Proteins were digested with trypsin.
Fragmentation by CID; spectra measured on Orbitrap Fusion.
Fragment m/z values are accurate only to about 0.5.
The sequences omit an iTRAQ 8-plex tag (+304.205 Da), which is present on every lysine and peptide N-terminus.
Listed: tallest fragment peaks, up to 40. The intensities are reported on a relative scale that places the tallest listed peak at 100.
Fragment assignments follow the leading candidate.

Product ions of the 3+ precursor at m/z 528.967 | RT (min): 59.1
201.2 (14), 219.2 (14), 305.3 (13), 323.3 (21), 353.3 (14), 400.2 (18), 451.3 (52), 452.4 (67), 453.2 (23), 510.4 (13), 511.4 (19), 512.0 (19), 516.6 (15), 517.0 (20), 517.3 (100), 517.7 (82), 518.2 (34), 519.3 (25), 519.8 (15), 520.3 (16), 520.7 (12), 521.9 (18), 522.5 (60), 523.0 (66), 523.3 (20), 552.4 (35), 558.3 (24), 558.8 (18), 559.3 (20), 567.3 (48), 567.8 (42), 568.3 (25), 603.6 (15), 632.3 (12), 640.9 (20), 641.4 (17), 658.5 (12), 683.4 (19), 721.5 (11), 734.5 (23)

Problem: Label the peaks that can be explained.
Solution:
517.3  b6++
452.4  b1+
523.0  precursor-H2O+++
451.3  y1+
567.3  y7++
552.4  y2+

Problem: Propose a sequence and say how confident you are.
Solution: FPNQNQTK
Certainty: 95%

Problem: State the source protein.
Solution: Cytochrome c oxidase subunit 6B1 (Cox6b1, A6JA04), residues 21 to 28.

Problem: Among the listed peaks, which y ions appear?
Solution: y1, y2 and y7.